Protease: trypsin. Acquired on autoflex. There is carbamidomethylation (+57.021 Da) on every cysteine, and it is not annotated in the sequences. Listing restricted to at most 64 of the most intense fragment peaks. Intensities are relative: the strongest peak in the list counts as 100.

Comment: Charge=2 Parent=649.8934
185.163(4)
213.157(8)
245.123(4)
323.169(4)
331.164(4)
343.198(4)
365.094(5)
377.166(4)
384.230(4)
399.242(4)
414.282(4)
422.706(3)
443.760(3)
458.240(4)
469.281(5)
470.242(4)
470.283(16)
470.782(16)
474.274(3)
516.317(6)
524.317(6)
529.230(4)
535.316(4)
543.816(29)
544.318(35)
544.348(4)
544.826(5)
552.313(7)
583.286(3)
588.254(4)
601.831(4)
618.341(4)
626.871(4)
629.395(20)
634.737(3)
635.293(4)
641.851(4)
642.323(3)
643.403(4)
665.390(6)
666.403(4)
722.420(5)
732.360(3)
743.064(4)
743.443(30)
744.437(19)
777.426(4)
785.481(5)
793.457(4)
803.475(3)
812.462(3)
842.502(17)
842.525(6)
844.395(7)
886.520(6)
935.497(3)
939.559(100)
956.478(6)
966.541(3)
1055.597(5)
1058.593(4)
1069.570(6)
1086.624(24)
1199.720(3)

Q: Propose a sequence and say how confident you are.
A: {"VLFPVNLQLGAK": "very high, 99%"}

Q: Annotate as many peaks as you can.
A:
516.317,y5
629.395,y6 +L
743.443,y7 +N
842.502,y8 +V
939.559,y9 +P
470.283,y9^2+
1086.624,y10 +F
543.816,y10^2+
1199.720,y11 +L
213.157,b2 +VL
185.163,a2
458.240,internal-FPVN
552.313,internal-PVNLQ
665.390,internal-PVNLQL
470.782,y9^2+ iso1
544.318,y10^2+ iso1

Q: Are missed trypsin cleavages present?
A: There are none.

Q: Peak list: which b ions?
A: b2.

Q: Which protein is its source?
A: Complement receptor type 1 (CR1, P17927), residues 370 to 381.

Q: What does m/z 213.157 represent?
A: Assignment for m/z 213.157: b2, i.e. the first 2 residues (VL), charge 1+.